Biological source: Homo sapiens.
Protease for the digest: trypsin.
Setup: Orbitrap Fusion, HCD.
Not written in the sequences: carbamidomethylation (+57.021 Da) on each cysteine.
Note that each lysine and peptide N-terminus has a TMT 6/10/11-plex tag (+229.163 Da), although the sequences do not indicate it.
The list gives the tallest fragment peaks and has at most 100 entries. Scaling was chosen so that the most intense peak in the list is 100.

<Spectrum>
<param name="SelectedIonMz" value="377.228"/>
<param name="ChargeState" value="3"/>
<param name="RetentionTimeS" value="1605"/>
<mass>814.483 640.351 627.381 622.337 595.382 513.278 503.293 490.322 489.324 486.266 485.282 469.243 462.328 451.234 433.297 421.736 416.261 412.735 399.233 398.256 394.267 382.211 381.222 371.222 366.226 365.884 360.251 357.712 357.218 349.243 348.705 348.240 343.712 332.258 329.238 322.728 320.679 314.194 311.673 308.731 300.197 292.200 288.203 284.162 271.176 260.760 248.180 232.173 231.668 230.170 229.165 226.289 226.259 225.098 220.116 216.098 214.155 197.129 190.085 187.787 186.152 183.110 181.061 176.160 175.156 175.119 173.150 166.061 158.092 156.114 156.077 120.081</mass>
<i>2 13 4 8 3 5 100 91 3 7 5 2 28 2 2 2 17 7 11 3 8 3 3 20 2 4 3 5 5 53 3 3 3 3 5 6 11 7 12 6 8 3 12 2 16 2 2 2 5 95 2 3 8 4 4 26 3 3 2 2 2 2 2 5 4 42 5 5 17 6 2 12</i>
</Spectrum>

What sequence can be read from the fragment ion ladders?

Precursor at m/z 377.228 and 3+, hence neutral mass 1128.662 Da.

y series, reading in from the C-terminus, initial value water plus a proton (19.018):
y1 175.119: +156.101 = R
y2 288.203: +113.084 = L/I
y3 416.261: +128.058 = Q
y4 503.293: +87.032 = S
y5 640.351: +137.058 = H
Going from the last y ion to the whole peptide (MH+): 489.32 = a gap consistent with F + L/I, after taking off the terminal +229.16

b series from the N-terminal end, starting value H+ (1.007):
b2 490.322: +489.315 = a gap consistent with F + L/I, after taking off the terminal +229.16
b3 627.381: +137.059 = H

Partial sequence: [489.315]HSQLR. L stands for leucine or isoleucine, which have the same mass.

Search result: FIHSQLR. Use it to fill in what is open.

(+229.16)-FI accounts for the 489.315 gap (calc. 489.315).
Peptide mass: 1128.661 Da (calculated).

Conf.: near certain
Assignments: 175.119 = y1; 288.203 = y2; 416.261 = y3; 503.293 = y4; 640.351 = y5; 320.679 = y5(2+); 490.322 = b2; 627.381 = b3; 314.194 = b3(2+); 357.712 = b4(2+); 421.736 = b5(2+); 158.092 = y1-NH3; 271.176 = y2-NH3; 399.233 = y3-NH3; 485.282 = y4-H2O; 486.266 = y4-NH3; 622.337 = y5-H2O; 311.673 = y5-H2O(2+); 348.705 = b4-H2O(2+); 412.735 = b5-H2O(2+); 349.243 = a1; 462.328 = a2; 371.222 = precursor-H2O(3+); 216.098 = internal SQ; 225.098 = internal HS; 120.081 = F immonium; 230.170 = whole tag